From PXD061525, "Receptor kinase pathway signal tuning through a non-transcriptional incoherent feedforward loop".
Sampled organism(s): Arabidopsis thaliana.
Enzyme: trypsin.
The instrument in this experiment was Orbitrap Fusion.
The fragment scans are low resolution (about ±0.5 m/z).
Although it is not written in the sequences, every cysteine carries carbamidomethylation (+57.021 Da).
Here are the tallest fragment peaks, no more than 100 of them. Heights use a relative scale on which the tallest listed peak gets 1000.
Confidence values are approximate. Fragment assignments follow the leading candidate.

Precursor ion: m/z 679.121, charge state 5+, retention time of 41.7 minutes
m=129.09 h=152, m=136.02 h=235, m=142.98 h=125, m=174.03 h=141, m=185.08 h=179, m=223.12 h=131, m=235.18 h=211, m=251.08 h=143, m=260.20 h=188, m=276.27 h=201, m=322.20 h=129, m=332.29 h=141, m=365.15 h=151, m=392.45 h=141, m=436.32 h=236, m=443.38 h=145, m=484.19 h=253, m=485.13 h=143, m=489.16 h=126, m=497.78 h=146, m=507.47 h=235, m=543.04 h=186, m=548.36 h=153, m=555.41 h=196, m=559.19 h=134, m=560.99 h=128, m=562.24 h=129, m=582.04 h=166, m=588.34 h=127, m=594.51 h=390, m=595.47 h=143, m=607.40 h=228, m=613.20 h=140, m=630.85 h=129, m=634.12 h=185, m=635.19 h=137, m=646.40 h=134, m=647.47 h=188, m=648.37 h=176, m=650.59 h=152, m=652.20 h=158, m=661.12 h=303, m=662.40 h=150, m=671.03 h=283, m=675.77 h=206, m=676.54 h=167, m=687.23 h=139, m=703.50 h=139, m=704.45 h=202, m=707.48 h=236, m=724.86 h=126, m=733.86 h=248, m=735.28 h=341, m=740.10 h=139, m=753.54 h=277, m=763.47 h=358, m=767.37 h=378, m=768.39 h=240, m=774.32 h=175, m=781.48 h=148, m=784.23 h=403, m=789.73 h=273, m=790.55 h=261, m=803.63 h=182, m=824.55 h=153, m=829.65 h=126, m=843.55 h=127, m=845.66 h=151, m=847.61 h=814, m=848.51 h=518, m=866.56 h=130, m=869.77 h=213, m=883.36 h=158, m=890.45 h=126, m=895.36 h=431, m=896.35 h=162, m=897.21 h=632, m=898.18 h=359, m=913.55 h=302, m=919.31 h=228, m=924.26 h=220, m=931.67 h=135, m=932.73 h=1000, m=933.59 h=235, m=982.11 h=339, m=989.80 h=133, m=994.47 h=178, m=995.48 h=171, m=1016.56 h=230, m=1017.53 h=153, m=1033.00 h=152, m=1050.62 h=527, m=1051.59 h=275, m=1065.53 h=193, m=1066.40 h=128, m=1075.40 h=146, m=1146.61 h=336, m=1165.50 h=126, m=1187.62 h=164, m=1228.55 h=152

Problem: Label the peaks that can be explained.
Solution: 260.20 is y2 +LK | 484.19 is y4 +SH | 555.41 is y5 +A | 913.55 is y8 +NML | 1050.62 is y9 +H | 1187.62 is y10 +H | 847.61 is y14++ | 897.21 is y15++ +V | 932.73 is y16++ +A | 982.11 is y17++ +V | 365.15 is b3 +NSY | 436.32 is b4 +A | 883.36 is b8 | 185.08 is b2-NH3 | 994.47 is b9-H2O | 136.02 is imm(Y) | 1051.59 is y9 isotope

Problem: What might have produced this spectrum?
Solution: NSYAVPHNESSDQVAVDIDYHHNMLASHLK
Posterior probability: 99%

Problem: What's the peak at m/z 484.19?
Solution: m/z: 484.19 | Ion: y4 | Description: the last 4 residues (SHLK), charge 1+

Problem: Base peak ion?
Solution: Ion: y16++. m/z: 932.73. Corresponds to the last 16 residues (AVDIDYHHNMLASHLK), charge 2+.

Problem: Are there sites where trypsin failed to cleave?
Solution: Count: 0.